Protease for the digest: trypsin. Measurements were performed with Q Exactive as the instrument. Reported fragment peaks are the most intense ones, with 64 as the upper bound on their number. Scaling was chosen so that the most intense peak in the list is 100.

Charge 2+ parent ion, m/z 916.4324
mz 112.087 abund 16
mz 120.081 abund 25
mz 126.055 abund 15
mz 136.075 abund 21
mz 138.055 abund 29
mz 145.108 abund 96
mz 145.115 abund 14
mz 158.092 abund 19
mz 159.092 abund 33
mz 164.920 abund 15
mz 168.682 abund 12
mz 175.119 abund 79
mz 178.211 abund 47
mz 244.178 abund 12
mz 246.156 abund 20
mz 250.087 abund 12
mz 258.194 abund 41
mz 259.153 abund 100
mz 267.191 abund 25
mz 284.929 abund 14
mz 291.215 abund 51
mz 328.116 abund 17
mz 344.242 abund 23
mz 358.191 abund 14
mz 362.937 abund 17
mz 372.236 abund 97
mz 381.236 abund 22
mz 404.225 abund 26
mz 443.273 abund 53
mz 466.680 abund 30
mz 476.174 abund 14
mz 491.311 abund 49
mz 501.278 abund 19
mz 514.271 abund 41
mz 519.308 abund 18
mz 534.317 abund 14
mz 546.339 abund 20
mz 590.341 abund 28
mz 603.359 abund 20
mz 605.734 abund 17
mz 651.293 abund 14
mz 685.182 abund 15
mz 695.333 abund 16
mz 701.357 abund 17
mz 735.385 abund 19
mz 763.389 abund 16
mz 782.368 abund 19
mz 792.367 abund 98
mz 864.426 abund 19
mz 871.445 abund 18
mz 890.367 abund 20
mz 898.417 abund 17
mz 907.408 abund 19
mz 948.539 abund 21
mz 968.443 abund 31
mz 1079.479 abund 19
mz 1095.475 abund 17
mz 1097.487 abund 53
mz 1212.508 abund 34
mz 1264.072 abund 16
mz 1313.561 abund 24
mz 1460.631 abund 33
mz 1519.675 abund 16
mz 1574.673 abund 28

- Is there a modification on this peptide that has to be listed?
  Yes, modified as follows: an iTRAQ 4-plex tag on the N-terminus.

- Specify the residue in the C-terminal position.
  The residue is arginine (R).

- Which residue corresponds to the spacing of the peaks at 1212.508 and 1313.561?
  A residue mass of 101.048, that of threonine (T), matches the observed gap of 101.053.

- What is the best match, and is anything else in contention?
  (+144.10)-LNFTDEWSSTASSSR (confidence 99%)

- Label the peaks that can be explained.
  112.087	immonium R-NH3
120.081	immonium F
145.108	tag ion
158.092	y1-NH3
159.092	immonium W
175.119	y1
258.194	b1
344.242	a2
372.236	b2
491.311	a3
519.308	b3
695.333	y7
735.385	b5
782.368	y8
864.426	b6
968.443	y9
1079.479	y10-H2O
1097.487	y10
1212.508	y11
1313.561	y12
1460.631	y13
1574.673	y14

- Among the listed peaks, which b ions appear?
  b1, b2, b3, b5 and b6.

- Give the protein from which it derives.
  DDB1- and CUL4-associated factor 6 (Dcaf6, Q9DC22), residues 492 to 506.